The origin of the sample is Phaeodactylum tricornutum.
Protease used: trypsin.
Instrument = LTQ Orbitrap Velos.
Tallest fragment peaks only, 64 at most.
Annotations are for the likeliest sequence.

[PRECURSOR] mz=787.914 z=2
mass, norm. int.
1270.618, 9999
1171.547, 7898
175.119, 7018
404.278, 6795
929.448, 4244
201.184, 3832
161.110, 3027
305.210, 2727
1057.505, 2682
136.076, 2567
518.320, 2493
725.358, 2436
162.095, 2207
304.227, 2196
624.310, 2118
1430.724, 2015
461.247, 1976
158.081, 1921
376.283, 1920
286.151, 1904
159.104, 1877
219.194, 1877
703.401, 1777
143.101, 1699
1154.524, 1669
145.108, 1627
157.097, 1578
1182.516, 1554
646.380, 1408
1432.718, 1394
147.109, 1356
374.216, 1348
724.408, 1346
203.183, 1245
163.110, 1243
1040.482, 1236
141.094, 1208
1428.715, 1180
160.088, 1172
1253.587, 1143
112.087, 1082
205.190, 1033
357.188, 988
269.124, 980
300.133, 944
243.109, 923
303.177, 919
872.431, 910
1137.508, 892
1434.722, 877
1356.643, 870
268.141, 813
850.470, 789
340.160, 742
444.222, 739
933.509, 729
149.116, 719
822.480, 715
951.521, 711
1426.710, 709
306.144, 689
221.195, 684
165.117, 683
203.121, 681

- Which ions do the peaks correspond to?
  - 175.119: y1
- 303.177: y2
- 374.216: y3
- 461.247: y4
- 624.310: y5
- 725.358: y6
- 872.431: y7
- 929.448: y8
- 1057.505: y9
- 1171.547: y10
- 404.278: b1
- 518.320: b2
- 646.380: b3
- 703.401: b4
- 850.470: b5
- 951.521: b6
- 286.151: y2-NH3
- 357.188: y3-NH3
- 444.222: y4-NH3
- 1040.482: y9-NH3
- 1154.524: y10-NH3
- 933.509: b6-H2O
- 376.283: a1
- 822.480: a5
- 243.109: int(NQ)
- 306.144: int(GFT)
- 112.087: immonium R-NH3
- 136.076: immonium Y
- 305.210: whole tag

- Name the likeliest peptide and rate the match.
  [iTRAQ8plex]-VNQGFTYSAQR (prob. 99%)

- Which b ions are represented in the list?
  b1, b2, b3, b4, b5 and b6.

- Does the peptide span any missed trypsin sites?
  There are none.

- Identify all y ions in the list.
  y1, y2, y3, y4, y5, y6, y7, y8, y9 and y10.

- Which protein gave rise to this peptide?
  LMBR1-like membrane protein (PHATRDRAFT_30810, B7GCP5), residues 173 to 183.